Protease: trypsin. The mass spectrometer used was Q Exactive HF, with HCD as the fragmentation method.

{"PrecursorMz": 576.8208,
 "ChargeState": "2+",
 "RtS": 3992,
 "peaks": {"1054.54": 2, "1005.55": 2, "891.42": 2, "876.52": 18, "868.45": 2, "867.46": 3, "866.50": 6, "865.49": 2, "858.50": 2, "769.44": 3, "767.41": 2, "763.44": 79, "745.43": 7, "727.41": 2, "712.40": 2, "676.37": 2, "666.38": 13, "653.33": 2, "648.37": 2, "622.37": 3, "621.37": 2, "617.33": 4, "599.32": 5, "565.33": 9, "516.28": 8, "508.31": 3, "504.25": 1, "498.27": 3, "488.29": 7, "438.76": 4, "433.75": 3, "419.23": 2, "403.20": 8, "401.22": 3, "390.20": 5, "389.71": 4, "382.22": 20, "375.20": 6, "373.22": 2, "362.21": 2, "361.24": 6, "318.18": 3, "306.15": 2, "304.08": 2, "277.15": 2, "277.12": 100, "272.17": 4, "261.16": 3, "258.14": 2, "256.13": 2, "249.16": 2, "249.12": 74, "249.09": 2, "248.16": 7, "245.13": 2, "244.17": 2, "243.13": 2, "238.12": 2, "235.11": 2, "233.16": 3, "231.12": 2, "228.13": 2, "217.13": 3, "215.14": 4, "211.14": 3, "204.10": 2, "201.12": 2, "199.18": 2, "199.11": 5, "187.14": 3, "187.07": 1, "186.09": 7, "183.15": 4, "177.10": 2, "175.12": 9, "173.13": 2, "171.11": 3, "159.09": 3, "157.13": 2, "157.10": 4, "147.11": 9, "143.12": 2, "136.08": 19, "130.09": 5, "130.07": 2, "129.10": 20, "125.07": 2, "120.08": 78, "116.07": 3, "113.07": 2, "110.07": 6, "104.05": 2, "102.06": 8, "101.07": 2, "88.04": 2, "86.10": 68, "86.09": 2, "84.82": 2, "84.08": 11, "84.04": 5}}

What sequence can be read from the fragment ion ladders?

With a charge of 2+, the precursor at m/z 576.8208 amounts to 1151.627 Da as a neutral molecule.

y ladder, read from the C-terminal end, beginning with water plus a proton (19.018):
y1 147.11: +128.09 = K
y2 248.16: +101.05 = T
y3 361.24: +113.08 = L/I
y4 508.31: +147.07 = F
y5 565.33: +57.02 = G
y6 666.38: +101.05 = T
y7 763.44: +97.06 = P
y8 876.52: +113.08 = L/I
y9 1005.55: +129.03 = E
Difference between MH+ and the last y ion: 147.08 = F

b series (read from the N-terminus; start 1.007, a proton):
b2 277.12: +276.11 = maybe E + F; order not shown
b3 390.20: +113.08 = L/I

This spectrum was matched to FELPTGFLTK, which has a computed mass of 1151.623 Da. Caveat: nothing in these steps tells L from I.

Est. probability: 99%
Labelled peaks:
- 147.11: y1
- 248.16: y2
- 361.24: y3
- 508.31: y4
- 565.33: y5
- 666.38: y6
- 763.44: y7
- 382.22: y7^2+
- 876.52: y8
- 438.76: y8^2+
- 1005.55: y9
- 277.12: b2
- 390.20: b3
- 129.10: y1-H2O
- 130.09: y1-NH3
- 648.37: y6-H2O
- 745.43: y7-H2O
- 373.22: y7-H2O^2+
- 858.50: y8-H2O
- 249.12: a2
- 362.21: a3
- 171.11: int(PT-CO)
- 183.15: int(LP-CO)
- 187.14: int(LT-CO)
- 199.11: int(PT)
- 211.14: int(LP)
- 215.14: int(LT)
- 233.16: int(FL-CO)
- 243.13: int(EL)
- 261.16: int(FL)
- 306.15: int(TGF)
- 318.18: int(GFL)
- 403.20: int(PTGF)
- 419.23: int(TGFL)
- 516.28: int(PTGFL)
- 617.33: int(PTGFLT)
- 84.04: imm E-H2O
- 84.08: imm K-NH3
- 86.10: imm L/I
- 102.06: imm E
- 120.08: imm F